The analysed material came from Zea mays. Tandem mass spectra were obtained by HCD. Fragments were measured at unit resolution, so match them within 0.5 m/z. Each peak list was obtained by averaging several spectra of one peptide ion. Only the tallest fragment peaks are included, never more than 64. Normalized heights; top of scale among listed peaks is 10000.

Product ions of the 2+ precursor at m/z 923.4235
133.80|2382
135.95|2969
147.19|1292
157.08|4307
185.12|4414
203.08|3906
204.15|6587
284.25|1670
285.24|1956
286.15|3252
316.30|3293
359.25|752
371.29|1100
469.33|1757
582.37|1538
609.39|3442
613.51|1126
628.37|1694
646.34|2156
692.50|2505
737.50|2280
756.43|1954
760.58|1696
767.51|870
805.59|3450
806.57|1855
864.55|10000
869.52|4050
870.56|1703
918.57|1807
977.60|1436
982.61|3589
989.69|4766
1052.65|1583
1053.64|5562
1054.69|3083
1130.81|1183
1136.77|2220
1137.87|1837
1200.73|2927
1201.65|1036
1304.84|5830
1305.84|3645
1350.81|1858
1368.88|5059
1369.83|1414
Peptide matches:
#1 SDC(+57.02)DPAFAILM(+15.99)EYIGK (99%)
Calculated mass: 1844.8325 Da; Share of listed intensity explained: 44%
What each peak is: 147.19 y1, 204.15 y2, 609.39 y5, 756.43 y6, 869.52 y7, 982.61 y8, 1053.64 y9, 1200.73 y10, 1368.88 y12, 203.08 b2, 646.34 b6, 977.60 b9, 1350.81 y12-H2O, 185.12 b2-H2O, 628.37 b6-H2O, 870.56 y7 iso1, 1054.69 y9 iso1, 1201.65 y10 iso1, 1369.83 y12 iso1